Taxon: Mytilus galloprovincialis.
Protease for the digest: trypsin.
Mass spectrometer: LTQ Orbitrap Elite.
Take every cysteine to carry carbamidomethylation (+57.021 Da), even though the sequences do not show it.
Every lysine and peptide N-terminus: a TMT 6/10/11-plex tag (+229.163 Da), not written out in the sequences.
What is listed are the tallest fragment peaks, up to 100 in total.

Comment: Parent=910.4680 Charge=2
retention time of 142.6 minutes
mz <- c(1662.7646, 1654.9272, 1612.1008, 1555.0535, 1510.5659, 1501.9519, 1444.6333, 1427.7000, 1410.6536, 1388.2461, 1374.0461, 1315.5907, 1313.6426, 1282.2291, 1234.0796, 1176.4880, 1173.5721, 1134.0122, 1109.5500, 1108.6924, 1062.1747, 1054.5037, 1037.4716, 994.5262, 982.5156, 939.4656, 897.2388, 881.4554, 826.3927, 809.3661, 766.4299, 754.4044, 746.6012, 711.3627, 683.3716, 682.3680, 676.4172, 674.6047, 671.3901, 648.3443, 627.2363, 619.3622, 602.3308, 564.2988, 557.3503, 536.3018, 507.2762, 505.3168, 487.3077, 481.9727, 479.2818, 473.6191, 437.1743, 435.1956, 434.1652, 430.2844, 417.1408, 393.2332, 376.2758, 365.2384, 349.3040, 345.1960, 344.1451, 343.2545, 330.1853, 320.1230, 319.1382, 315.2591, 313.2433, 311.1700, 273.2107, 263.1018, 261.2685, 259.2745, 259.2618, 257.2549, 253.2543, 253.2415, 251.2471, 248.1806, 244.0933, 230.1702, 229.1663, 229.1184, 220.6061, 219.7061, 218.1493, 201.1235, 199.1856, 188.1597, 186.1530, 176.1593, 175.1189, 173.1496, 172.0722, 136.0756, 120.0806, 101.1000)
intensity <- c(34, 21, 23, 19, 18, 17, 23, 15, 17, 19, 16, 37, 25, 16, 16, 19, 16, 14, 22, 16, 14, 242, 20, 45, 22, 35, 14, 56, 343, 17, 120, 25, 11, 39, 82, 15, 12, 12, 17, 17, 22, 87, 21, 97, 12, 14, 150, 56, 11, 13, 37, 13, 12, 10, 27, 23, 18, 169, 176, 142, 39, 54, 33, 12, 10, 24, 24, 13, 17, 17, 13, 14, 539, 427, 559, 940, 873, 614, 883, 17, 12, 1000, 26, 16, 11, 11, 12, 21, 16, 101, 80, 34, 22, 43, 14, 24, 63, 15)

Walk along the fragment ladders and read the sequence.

Neutral precursor mass: 1818.921 Da, from m/z 910.4680 at charge 2+.

Stepping through the y ions from the C-terminus, beginning from water plus a proton (19.018):
y1 376.2758: +357.2580 = K(+229.16)
y2 505.3168: +129.0410 = E
y3 619.3622: +114.0454 = N
y4 766.4299: +147.0677 = F
y5 881.4554: +115.0255 = D
y6 994.5262: +113.0708 = L/I
y7 1109.5500: +115.0238 = D
y9 1313.6426: +204.0926 = possibly F + G
y10 1427.7000: +114.0574 = N
How far from the last y ion to MH+? 392.23 = Y with the terminal +229.16

Here is the b series, read from the N-terminus and starting from a proton (1.007):
b1 393.2332: +392.2259 = Y with the terminal +229.16
b2 507.2762: +114.0430 = N
b3 564.2988: +57.0226 = G
b4 711.3627: +147.0639 = F
b5 826.3927: +115.0300 = D
b6 939.4656: +113.0729 = L/I
b7 1054.5037: +115.0381 = D

Calculated mass 1818.919 Da; matched peptide YNGFDLDFNEK. The masses do not tell L from I, so that choice is not read from the ladders.

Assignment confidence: 99%
Ions assigned:
230.1702,intact tag
826.3927,b5
1054.5037,b7
376.2758,y1
393.2332,b1
507.2762,b2
365.2384,a1
766.4299,y4
564.2988,b3
619.3622,y3
683.3716,a4
120.0806,imm. F
505.3168,y2
881.4554,y5
994.5262,y6
711.3627,b4
479.2818,a2
939.4656,b6
344.1451,int DLD
434.1652,int NGFD
1313.6426,y9
319.1382,int NGF
320.1230,int GFD
136.0756,imm. Y
1109.5500,y7
602.3308,y3-17
1037.4716,b7-17
809.3661,b5-17
1410.6536,y10-17
1427.7000,y10
536.3018,a3
487.3077,y2-18